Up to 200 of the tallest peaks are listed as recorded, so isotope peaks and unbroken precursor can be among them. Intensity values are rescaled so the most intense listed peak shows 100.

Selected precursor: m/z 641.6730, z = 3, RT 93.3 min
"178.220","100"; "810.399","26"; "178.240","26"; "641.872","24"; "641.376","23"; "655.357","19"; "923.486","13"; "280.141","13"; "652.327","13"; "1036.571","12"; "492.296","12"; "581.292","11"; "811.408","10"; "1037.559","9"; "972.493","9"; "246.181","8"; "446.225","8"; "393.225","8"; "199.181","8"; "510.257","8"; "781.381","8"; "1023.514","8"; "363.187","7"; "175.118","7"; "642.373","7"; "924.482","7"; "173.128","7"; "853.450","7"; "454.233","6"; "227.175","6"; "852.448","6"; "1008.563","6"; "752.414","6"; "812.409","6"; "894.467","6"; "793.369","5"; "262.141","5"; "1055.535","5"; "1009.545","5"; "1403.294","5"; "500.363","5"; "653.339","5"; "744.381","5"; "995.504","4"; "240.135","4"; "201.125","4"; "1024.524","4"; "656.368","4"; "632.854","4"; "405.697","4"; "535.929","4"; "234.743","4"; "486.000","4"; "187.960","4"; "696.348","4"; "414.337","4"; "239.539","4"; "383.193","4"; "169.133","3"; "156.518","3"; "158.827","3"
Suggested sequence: AAHIVYPYGVTVAAFTDK
P(correct): 0.99
Modified residues: none; Monoisotopic mass: 1921.9938 Da; Explained intensity: 21%; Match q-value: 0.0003; Precursor neutral mass: 1921.997 Da; Order not shown by the fragments: A1-H3, Y8-G9, T11-V12, D17-K18
What each peak is:
- y2+, 262.14
- y3+, 363.19
- y4+, 510.26
- y5+, 581.29
- y6+, 652.33
- y8+, 852.45
- b3+, 280.14
- b4+, 393.23
- b5+, 492.30
- b6+, 655.36
- b7+, 752.41
- b9+, 972.49

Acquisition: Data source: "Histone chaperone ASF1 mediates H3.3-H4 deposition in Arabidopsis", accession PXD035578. The sample was obtained from Arabidopsis thaliana. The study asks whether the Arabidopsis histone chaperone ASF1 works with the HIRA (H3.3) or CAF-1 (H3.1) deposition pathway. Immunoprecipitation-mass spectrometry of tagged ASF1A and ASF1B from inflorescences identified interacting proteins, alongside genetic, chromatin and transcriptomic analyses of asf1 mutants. Experimental condition: strain: Col-0; method: IP-MS, 140 min gradient, Orbitrap. The proteins underwent trypsin digestion. Fragmented using HCD.